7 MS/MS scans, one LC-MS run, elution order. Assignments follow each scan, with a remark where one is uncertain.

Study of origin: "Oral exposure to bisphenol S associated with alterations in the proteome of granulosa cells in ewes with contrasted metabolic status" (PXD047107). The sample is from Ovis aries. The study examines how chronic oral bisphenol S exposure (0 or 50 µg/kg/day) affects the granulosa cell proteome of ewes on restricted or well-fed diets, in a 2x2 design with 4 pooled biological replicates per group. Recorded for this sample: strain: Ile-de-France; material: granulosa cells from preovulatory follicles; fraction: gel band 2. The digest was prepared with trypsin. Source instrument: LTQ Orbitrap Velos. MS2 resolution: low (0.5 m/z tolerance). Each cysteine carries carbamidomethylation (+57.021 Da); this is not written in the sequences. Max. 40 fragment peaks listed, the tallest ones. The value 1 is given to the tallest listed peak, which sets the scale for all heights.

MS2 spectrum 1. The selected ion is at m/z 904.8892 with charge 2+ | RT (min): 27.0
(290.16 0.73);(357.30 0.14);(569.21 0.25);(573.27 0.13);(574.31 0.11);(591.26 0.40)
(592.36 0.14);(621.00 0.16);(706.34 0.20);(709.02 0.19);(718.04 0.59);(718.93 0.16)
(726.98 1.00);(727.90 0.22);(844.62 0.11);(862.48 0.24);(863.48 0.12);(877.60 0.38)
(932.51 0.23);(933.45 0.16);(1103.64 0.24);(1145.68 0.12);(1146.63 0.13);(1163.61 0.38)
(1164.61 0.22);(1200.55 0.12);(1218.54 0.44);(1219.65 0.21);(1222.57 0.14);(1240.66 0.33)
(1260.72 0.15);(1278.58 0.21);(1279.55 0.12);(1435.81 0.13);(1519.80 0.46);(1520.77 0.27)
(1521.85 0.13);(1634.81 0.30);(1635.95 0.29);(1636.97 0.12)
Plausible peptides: unidentified

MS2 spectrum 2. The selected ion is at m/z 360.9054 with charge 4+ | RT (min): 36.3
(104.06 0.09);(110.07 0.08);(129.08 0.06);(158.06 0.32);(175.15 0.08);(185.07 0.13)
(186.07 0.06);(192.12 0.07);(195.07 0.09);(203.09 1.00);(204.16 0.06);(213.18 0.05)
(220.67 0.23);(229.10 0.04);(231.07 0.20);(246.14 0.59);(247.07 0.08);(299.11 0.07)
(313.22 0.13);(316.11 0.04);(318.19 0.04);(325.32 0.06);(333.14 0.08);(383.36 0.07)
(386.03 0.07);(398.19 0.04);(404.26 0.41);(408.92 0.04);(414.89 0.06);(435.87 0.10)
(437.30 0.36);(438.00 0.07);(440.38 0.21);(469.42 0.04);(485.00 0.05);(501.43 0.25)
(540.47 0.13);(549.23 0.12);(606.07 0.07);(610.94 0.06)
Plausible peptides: {"MVLENFGGDGHAR with a calcium ion in place of two protons (+37.947 Da) (unlocalised)": "fairly high"}
Identified fragments: 175.15 y1 | 246.14 y2 | 383.36 y3 | 440.38 y4 | 220.67 y4++ | 408.92 y8++ | 549.23 y10++ | 606.07 y11++ | 404.26 y11+++ | 437.30 y12+++ | 231.07 b2 | 313.22 b5++ | 501.43 b9++ | 540.47 y10-H2O++ | 213.18 b2-H2O | 203.09 a2 | 104.06 Imm-M | 110.07 Imm-H

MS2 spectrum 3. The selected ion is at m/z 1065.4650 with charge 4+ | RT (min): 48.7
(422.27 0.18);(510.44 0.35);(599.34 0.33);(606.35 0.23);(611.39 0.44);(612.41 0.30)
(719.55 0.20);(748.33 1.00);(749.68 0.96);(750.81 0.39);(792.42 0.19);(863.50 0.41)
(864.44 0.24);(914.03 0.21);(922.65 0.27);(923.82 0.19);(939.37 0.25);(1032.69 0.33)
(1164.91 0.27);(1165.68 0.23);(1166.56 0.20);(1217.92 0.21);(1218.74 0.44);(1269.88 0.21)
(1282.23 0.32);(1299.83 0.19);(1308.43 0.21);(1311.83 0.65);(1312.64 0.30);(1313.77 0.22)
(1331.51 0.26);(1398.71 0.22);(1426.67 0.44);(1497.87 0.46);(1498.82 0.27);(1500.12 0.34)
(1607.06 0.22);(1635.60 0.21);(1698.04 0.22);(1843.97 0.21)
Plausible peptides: no reliable match

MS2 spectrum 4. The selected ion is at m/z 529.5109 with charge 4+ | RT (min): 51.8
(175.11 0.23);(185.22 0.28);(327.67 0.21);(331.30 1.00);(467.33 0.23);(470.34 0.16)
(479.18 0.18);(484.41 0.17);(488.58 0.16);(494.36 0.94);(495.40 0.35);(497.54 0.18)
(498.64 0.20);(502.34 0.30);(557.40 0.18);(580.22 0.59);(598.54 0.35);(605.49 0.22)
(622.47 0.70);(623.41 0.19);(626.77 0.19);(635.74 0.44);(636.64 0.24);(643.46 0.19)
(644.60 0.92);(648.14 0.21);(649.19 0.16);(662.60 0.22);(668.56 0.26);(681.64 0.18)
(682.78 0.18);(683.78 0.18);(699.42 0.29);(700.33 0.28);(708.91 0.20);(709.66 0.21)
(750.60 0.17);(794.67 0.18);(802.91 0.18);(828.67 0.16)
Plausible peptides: {"LAKVDATEESDLAQQYGVR with a sodium ion in place of a proton (+21.982 Da); the site is not settled": "fairly high"}
Identified fragments: 175.11 y1 | 331.30 y3 | 494.36 y4 | 622.47 y5 | 580.22 y10++ | 708.91 y12++ | 185.22 b2 | 598.54 b6 | 699.42 b7 | 828.67 b8 | 479.18 b9++ | 648.14 b12++ | 683.78 b13++ | 470.34 b9-H2O++ | 644.60 y11++ or y17+++ | 750.60 y6 or y13-H2O++ | 495.40 y4 M+1 | 623.41 y5 M+1

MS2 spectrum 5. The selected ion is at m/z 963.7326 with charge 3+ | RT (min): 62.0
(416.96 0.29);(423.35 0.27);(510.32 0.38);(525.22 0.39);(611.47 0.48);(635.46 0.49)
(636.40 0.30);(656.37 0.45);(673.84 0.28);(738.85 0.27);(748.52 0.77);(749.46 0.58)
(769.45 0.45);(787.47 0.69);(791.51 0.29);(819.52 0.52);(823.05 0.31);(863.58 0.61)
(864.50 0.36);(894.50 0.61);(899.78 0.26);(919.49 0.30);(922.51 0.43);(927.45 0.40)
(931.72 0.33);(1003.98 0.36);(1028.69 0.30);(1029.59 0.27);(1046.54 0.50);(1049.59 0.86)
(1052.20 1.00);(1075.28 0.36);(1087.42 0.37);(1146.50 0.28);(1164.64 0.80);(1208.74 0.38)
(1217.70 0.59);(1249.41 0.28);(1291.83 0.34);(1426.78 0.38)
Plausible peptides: unknown

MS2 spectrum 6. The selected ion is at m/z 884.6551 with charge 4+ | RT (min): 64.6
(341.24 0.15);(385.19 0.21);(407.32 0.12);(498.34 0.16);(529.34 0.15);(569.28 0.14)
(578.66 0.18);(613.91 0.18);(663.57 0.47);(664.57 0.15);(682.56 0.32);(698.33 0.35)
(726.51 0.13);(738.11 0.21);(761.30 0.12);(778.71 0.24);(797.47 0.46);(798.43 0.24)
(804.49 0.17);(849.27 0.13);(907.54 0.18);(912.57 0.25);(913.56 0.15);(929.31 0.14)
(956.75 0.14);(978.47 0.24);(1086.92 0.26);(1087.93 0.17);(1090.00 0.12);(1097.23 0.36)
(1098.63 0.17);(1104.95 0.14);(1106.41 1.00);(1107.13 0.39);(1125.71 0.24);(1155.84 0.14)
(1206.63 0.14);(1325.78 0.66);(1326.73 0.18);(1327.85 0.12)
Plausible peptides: {"SHCIAEVDKDAVPENLPPLTADFAEDKEVCK, carrying a calcium ion in place of two protons (+37.947 Da) at an undetermined site": "fairly high"}
Identified fragments: 663.57 y5 | 778.71 y6 | 907.54 y7 | 978.47 y8 | 1125.71 y9 | 1106.41 y19++ | 738.11 y19+++ | 1155.84 y20++ | 385.19 b3 | 498.34 b4 | 569.28 b5 | 698.33 b6 | 797.47 b7 | 912.57 b8 | 578.66 b10++ | 613.91 b11++ | 1325.78 b12 | 1097.23 y19-H2O++ | 1104.95 y29+++ or b20-NH3++ | 664.57 y5 M+1 | 798.43 b7 M+1 | 913.56 b8 M+1 | 1326.73 b12 M+1

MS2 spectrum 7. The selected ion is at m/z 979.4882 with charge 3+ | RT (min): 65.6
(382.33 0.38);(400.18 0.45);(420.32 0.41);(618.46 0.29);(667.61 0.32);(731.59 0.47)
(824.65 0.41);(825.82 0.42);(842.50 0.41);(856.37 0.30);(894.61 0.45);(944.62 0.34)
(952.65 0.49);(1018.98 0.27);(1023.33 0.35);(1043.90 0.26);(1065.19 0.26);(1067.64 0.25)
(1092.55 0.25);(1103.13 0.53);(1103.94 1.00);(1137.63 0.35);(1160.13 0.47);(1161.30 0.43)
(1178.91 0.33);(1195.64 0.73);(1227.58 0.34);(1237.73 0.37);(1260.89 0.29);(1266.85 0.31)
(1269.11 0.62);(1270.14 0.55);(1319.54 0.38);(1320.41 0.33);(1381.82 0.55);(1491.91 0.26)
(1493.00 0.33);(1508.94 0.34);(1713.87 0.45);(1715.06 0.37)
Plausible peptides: {"GDKVM[+15.9949]AIYEGFTVQN[+0.9840]EANKYQLSVSK": "low", "GDKVM[+15.9949]AIYEGFTVQNEAN[+0.9840]KYQLSVSK": "very low", "GDKVM[+15.9949]AIYEGFTVQNEANKYQLSVSK with an M+1 precursor": "very low"}
Identified fragments (first sequence): 420.32 y4 | 824.65 y7 | 952.65 y8 | 1137.63 y10 | 1266.85 y11 | 1381.82 y12 | 1103.94 y19++ | 1160.13 y20++ | 1195.64 y21++ | 1269.11 y22++ | 400.18 b4 | 618.46 b6 | 731.59 b7 | 894.61 b8 | 1227.58 b11 | 1491.91 y13-H2O | 382.33 b4-H2O